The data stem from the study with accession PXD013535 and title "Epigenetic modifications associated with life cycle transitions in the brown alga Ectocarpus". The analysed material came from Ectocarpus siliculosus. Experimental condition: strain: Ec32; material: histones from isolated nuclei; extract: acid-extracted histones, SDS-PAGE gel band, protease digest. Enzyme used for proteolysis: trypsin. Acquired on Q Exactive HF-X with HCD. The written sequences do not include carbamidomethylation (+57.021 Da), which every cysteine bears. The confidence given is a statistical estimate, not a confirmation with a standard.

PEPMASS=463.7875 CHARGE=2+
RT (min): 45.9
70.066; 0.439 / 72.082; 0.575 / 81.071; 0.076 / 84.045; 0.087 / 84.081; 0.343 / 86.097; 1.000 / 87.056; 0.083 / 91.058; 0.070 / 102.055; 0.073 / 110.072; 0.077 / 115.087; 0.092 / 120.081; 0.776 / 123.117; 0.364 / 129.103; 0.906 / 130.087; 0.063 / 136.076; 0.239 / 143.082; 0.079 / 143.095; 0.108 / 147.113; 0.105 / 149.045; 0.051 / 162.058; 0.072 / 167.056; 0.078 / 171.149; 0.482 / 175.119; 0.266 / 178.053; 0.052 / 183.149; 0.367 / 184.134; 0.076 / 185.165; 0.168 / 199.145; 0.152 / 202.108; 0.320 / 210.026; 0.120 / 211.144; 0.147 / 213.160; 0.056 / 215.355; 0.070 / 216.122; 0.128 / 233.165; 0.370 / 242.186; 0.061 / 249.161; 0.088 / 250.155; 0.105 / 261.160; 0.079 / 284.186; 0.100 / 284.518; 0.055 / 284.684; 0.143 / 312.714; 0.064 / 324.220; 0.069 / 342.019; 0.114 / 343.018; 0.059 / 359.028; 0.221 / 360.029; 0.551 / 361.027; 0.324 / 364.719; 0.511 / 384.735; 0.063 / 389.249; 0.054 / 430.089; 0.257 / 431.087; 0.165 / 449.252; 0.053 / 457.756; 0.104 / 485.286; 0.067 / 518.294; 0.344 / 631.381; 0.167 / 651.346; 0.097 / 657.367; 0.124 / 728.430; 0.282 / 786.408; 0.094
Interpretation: VVPIETIR
Reliability: 0.98
Modified residues: none; Formula: C42H75N11O12; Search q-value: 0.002; Stretches of unproven order: T6-I7
Annotation: 175.119 y1, 389.249 y3, 518.294 y4, 631.381 y5, 728.430 y6, 364.719 y6²⁺, 199.145 b2, 171.149 a2, 70.066 P immonium, 72.082 V immonium, 84.045 E-H2O immonium, 86.097 L/I immonium, 102.055 E immonium